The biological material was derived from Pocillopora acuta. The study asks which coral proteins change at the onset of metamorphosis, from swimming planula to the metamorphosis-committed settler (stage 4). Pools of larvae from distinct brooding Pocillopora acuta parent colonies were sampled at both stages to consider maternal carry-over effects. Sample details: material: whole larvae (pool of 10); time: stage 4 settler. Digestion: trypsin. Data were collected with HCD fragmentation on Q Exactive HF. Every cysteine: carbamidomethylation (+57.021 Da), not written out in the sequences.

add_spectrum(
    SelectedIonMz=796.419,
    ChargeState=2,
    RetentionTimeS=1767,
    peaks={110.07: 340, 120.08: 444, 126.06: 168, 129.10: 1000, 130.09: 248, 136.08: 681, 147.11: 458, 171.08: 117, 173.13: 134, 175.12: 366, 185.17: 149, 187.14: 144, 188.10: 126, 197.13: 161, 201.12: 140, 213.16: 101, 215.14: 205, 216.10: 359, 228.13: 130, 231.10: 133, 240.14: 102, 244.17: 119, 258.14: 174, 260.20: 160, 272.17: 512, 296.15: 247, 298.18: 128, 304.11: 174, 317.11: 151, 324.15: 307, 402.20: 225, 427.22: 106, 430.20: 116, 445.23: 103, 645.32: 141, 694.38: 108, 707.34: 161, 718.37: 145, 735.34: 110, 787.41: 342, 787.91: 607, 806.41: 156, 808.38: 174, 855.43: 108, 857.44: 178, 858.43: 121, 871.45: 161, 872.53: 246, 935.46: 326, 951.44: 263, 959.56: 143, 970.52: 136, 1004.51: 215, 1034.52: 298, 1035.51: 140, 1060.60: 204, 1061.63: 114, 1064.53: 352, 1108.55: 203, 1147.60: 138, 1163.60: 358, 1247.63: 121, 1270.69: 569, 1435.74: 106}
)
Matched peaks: 129.10 (y1-H2O) | 130.09 (y1-NH3) | 147.11 (y1) | 187.14 (a2) | 197.13 (b2-H2O) | 215.14 (b2) | 258.14 (y2-H2O) | 298.18 (b3-H2O) | 427.22 (b4-H2O) | 445.23 (b4) | 707.34 (y6) | 787.41 (parent-H2O++) | 787.91 (parent-NH3++) | 806.41 (y7) | 871.45 (y8-CH4SO) | 935.46 (y8) | 970.52 (y9-CH4SO) | 1034.52 (y9) | 1147.60 (y10)
Possible sequences:
#1 LTTELVEVM(ox)QGVEK 99%
Molecular formula: C68H118N16O25S
Theoretical neutral mass: 1590.8175 Da
Stretches of unproven order: L1-T2, T3-E4, M9-E13